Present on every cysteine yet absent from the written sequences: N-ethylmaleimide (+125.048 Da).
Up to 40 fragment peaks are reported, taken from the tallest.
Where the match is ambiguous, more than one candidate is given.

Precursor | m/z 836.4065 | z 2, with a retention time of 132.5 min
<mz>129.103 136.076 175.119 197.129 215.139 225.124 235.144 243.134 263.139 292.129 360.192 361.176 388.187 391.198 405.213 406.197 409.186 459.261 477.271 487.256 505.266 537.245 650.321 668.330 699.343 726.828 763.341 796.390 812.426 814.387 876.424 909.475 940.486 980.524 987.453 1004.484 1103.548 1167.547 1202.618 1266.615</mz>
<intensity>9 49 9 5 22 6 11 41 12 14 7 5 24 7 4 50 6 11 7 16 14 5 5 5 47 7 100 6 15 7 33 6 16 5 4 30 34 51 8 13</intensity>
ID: ELYVYQLPEQSM[Oxidation]R
Reliability: confident
Mods: oxidation on M12
Formula: C74H114N18O24S
Calculated monoisotopic mass: 1670.7974 Da
Error: +0.6 ppm
Bond coverage: 9 of 12
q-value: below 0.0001
Source protein: Ubiquitin carboxyl-terminal hydrolase 32 (Usp32, M9PD06)
Position in protein: 934-946
Species: Drosophila melanogaster
Measured neutral mass: 1670.798 Da
Residues the ladder does not order: E1-L2, P8-E9, S11-M12
Peak identities:
136.076,imm Y
175.119,y1
215.139,a2
225.124,b2-H2O
235.144,internal YV-CO
243.134,b2
263.139,internal YV
292.129,internal YQ
388.187,b3-H2O
391.198,internal VYQ
405.213,internal YQL
406.197,b3
409.186,y3
477.271,a4
487.256,b4-H2O
505.266,b4
537.245,y4
650.321,b5-H2O
668.330,b5
699.343,y6-CH4SO
763.341,y6
796.390,b6
812.426,y7-CH4SO
876.424,y7
909.475,b7
940.486,y8-CH4SO
987.453,y8-NH3
1004.484,y8
1103.548,y9-CH4SO
1167.547,y9
1202.618,y10-CH4SO
1266.615,y10

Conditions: The sample derives from Drosophila melanogaster. Experimental condition: strain: S2R+; material: cells; genotype: control knockdown (lacZ dsRNA). The peptides come from proteins digested with trypsin. Setup: Q Exactive Plus, HCD.